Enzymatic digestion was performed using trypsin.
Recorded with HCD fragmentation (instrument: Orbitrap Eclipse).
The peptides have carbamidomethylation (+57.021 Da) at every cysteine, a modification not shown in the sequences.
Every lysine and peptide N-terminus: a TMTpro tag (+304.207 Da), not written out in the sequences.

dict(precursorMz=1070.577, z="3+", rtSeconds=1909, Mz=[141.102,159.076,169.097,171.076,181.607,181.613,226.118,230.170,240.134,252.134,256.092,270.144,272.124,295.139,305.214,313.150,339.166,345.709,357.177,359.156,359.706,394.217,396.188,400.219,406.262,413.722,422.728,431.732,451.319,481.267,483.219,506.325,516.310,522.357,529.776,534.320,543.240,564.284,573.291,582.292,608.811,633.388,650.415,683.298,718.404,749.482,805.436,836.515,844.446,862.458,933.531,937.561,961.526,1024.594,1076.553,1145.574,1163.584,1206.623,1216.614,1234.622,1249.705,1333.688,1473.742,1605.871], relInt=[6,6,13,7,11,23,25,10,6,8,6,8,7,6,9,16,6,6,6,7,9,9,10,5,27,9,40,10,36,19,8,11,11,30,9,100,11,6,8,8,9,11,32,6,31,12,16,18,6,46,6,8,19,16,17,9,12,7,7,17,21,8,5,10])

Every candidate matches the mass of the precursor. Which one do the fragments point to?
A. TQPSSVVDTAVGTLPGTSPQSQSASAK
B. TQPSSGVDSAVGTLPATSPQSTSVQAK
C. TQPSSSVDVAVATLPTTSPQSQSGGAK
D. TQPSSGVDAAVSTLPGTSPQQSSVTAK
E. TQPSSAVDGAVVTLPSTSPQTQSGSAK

Answer: B
Match counts for b and y ions: 6 for A, 19 for B, 6 for C, 11 for D and 6 for E.

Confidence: 0.99
Fragment annotation: 451.319 -> y_1, 522.357 -> y_2, 650.415 -> y_3, 749.482 -> y_4, 836.515 -> y_5, 937.561 -> y_6, 1024.594 -> y_7, 1249.705 -> y_9, 1605.871 -> y_13, 406.262 -> b_1, 534.320 -> b_2, 718.404 -> b_4, 805.436 -> b_5, 862.458 -> b_6, 961.526 -> b_7, 1076.553 -> b_8, 1163.584 -> b_9, 1234.622 -> b_10, 1333.688 -> b_11, 633.388 -> y_3-NH3, 516.310 -> b_2-H2O, 844.446 -> b_6-H2O, 1145.574 -> b_9-H2O, 1216.614 -> b_10-H2O, 1473.742 -> b_13-H2O, 506.325 -> a_2, 933.531 -> a_7, 1206.623 -> a_10, 141.102 -> PA-CO internal, 159.076 -> SA internal, 169.097 -> PA internal, 226.118 -> QP internal, 252.134 -> PAT-H2O internal, 270.144 -> PAT internal, 272.124 -> PSS internal, 295.139 -> QPS-H2O internal, 313.150 -> QPS internal, 357.177 -> PATS internal, 359.156 -> SGVD internal, 543.240 -> PSSGVD internal, 582.292 -> PATSPQ internal, 305.214 -> intact tag